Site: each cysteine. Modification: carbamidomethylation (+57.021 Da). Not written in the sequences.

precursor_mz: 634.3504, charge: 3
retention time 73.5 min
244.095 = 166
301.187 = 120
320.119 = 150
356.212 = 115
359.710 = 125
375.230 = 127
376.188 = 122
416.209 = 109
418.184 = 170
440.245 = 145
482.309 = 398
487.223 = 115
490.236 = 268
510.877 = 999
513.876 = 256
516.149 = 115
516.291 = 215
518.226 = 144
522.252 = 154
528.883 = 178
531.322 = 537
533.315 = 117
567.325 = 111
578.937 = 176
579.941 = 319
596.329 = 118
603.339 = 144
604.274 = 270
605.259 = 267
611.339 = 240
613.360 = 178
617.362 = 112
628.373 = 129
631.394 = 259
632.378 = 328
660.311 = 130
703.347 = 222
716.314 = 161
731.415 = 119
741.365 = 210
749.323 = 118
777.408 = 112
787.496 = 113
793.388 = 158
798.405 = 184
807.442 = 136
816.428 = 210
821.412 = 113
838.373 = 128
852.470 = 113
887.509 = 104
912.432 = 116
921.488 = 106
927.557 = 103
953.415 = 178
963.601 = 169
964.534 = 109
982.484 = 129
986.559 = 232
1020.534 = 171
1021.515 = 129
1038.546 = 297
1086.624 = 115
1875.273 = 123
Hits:
1. LSALDPLYLVLVNNSNR (prob. 90%)
PTMs: none
Theoretical neutral mass: 1900.0418 Da
Precursor error: -6.5 ppm
Intensity explained: 12%
Bond coverage: 7 of 16
Protein: Transmembrane protein (C24_LOCUS2328, A0A5S9VK22)
Residues: 225-241
Taxon: Arabidopsis thaliana
Measured neutral mass: 1900.029 Da
Matched peaks: {"y3": 376.188, "y4": 490.236, "y5": 604.274, "y6": 703.347, "y7": 816.428, "y10++": 596.329, "b9": 986.559}

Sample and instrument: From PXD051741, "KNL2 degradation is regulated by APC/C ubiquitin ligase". Sampled organism(s): Arabidopsis thaliana. Experimental condition: extract: IgG bead affinity purification, in-gel tryptic digest. For digestion, trypsin was used. Note that the instrument was maXis.